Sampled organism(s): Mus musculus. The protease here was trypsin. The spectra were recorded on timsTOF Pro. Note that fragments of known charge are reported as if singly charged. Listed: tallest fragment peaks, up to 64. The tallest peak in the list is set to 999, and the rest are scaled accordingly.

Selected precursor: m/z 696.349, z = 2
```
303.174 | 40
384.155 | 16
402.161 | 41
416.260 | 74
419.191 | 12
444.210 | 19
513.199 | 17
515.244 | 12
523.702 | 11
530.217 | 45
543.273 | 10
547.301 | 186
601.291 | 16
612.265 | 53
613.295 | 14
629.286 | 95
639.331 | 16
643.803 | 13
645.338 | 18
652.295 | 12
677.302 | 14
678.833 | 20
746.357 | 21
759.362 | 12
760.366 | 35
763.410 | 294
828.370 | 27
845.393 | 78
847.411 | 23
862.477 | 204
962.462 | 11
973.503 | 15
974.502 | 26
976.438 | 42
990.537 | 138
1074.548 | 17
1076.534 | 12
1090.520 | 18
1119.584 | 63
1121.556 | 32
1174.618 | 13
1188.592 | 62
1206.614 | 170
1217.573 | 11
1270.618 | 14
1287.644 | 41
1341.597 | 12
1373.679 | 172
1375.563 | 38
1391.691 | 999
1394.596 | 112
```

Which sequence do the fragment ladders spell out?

Precursor m/z 696.349, charge 2+, neutral mass 1390.683 Da.

The y series is read from the C-terminus and starts from water plus a proton (19.018):
y2 303.174: +284.156 = perhaps Q + R (order unknown)
y3 416.260: +113.086 = L/I
y 763.410: +347.150 = an unresolved gap
y 862.477: +99.067 = V
y 990.537: +128.060 = Q
y 1119.584: +129.047 = E
y 1206.614: +87.030 = S
The whole peptide (MH+) lies 185.08 above the last y ion, matching perhaps A + N, or G + Q (order unknown)

With a proton (1.007) as the starting point, the b ladder from the N-terminus reads:
b 402.161: +401.154 = an unresolved gap
b 530.217: +128.056 = Q
b 629.286: +99.069 = V
b 976.438: +347.152 = an unresolved gap
b 1217.573: +241.135 = perhaps L/I + Q (order unknown)
From the last b ion up to MH+ less water: 156.11 = R

b 1217.573 plus y 303.174 differs from the neutral mass plus two protons by 128.05 = Q

From these steps alone: [gap 185.08]SEQV[gap 347.152]LQR. Read L as L or I.

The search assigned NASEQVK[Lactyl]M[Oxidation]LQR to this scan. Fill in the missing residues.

The gap of 185.08 is NA, calculated 185.080.
The gap of 347.152 is K[Lactyl]M[Oxidation], calculated 347.151.
Its calculated mass is 1390.687 Da, and the precursor gives 1390.683.

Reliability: strong
Annotated peaks: {"y2": 303.174, "b4-H2O": 384.155, "b4": 402.161, "y3": 416.260, "internal SEQV": 444.210, "b5-NH3": 513.199, "b5": 530.217, "a6": 601.291, "b6-NH3": 612.265, "b6": 629.286, "y10^2": 639.331, "y5": 763.410, "y6": 862.477, "y7-NH3": 973.503, "b8": 976.438, "y7": 990.537, "y8": 1119.584, "y9-H2O": 1188.592, "y9": 1206.614, "b10": 1217.573, "p": 1391.691}